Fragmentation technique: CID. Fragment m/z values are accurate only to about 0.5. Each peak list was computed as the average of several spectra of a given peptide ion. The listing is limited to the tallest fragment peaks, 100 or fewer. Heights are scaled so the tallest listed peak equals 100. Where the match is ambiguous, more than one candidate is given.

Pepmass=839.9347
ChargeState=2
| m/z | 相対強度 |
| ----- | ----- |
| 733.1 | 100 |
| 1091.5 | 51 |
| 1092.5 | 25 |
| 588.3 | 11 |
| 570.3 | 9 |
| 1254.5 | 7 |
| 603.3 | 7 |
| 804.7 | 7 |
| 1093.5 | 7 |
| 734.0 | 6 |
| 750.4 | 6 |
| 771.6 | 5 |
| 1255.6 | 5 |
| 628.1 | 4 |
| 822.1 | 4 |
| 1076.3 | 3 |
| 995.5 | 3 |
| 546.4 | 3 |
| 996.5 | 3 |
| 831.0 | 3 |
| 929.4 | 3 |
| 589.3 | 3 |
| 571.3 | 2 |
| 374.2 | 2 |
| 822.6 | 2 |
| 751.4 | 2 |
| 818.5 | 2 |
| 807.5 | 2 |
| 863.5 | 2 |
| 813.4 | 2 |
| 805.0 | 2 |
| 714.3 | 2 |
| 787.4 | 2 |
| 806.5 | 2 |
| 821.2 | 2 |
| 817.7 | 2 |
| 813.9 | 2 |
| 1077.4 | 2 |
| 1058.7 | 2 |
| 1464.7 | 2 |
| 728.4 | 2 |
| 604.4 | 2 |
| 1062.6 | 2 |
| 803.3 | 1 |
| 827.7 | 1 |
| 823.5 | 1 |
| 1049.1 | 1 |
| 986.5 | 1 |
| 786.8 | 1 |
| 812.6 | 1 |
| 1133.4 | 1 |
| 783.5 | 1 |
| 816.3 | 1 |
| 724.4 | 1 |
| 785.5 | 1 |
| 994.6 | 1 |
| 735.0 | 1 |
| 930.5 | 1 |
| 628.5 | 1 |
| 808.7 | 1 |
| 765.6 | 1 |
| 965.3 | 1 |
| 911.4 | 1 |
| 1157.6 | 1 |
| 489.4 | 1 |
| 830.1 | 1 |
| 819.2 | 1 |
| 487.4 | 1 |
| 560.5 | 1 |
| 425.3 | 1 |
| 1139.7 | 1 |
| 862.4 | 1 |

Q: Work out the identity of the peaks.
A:
| m/z | ion |
|---|---|
| 603.3 | y6 |
| 750.4 | y7 +F |
| 863.5 | y8 +L |
| 1091.5 | y10 +PM |
| 1254.5 | y11 +Y |
| 628.1 | y11²⁺ |
| 733.1 | y13²⁺ +PL |
| 588.3 | b5 |
| 929.4 | b8 +PML |
| 570.3 | b5-H2O |
| 831.0 | precursor-H2O²⁺ |
| 571.3 | b5-H2O iso1 |
| 589.3 | b5 iso1 |
| 604.4 | y6 iso1 |
| 751.4 | y7 iso1 |
| 930.5 | b8 iso1 |
| 1092.5 | y10 iso1 |
| 1255.6 | y11 iso1 |

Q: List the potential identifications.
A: LTPLYPMLFGGGQER - very high, 99%

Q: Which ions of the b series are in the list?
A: b5 and b8.

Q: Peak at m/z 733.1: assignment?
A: For m/z 733.1, the assignment is y13²⁺: the last 13 residues (PLYPMLFGGGQER), charge 2+.

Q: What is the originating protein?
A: Selenocysteine lyase (Scly, Q68FT9), residues 264 to 278.